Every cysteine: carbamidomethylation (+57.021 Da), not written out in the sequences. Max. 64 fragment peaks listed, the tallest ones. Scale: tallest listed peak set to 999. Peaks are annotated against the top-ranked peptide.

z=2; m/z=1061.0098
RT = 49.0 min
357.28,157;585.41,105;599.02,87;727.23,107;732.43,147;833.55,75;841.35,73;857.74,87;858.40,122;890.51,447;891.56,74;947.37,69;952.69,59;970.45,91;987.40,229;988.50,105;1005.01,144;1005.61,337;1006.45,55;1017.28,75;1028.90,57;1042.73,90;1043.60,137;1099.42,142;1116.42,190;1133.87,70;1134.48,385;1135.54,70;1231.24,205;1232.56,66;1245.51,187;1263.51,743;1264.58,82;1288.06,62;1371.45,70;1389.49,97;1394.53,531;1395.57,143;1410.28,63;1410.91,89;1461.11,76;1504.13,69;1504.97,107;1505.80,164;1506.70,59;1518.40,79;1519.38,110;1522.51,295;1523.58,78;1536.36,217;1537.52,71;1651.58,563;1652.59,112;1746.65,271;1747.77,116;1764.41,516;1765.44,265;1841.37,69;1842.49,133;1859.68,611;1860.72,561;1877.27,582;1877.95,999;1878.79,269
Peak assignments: 585.41 is y(5), 732.43 is y(6), 833.55 is y(7), 890.51 is y(8), 1005.61 is y(9), 1134.48 is y(10), 1263.51 is y(11), 1394.53 is y(12), 1522.51 is y(13), 947.37 is y(16)++, 599.02 is b(5), 727.23 is b(6), 858.40 is b(7), 987.40 is b(8), 1116.42 is b(9), 1231.24 is b(10), 1389.49 is b(12), 1536.36 is b(13), 1877.95 is b(16), 1245.51 is y(11)-H2O, 841.35 is b(7)-NH3, 970.45 is b(8)-NH3, 1099.42 is b(9)-NH3, 1371.45 is b(12)-H2O, 1518.40 is b(13)-H2O, 1859.68 is b(16)-H2O, 357.28 is y(3) or b(3), 1651.58 is y(14) or b(14), 1746.65 is b(15)-H2O or y(15)-H2O, 1764.41 is y(15) or b(15), 891.56 is y(8) isotope, 988.50 is b(8) isotope, 1006.45 is y(9) isotope, 1135.54 is y(10) isotope, 1264.58 is y(11) isotope, 1395.57 is y(12) isotope, 1523.58 is y(13) isotope, 1537.52 is b(13) isotope, 1860.72 is b(16)-H2O isotope, 1878.79 is b(16) isotope
Ranking:
- LNELEQMEEDGTFDLLPK (high, 99%)
PTMs: none | Elemental formula: C92H145N21O34S | Mass error: +3.2 ppm | Matched intensity: 77% | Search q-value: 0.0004 | Protein: Small ribosomal subunit protein uS2 (rpsB, A0A1F2PE05) | Organism: Acetobacterium wieringae | Order not fixed by the main ion series: L1-N2, E3-E5, D14-L16, P17-K18

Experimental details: Species in the dataset: Acetobacterium wieringae and Anaerotignum neopropionicum DSM 3847. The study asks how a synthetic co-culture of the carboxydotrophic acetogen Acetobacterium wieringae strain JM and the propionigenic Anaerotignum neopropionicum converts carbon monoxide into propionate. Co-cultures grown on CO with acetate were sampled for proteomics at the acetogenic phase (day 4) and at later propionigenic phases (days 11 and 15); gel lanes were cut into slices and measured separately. Conditions of this sample: strain: Acetobacterium wieringae strain JM + Anaerotignum neopropionicum DSM 3847; material: cell pellet; treatment: carbon monoxide with 20 mM acetate; medium: basal medium with 1 mM formate, 0.1 g/L yeast extract, 20 mM acetate, CO/N2/CO2 (50:30:20) headspace; time: day 15; extract: SDS lysate, in-gel trypsin digest; fraction: gel slice 2. Enzyme used for proteolysis: trypsin. Spectra were recorded on LTQ Orbitrap using CID fragmentation. Fragment tolerance: 0.5 m/z.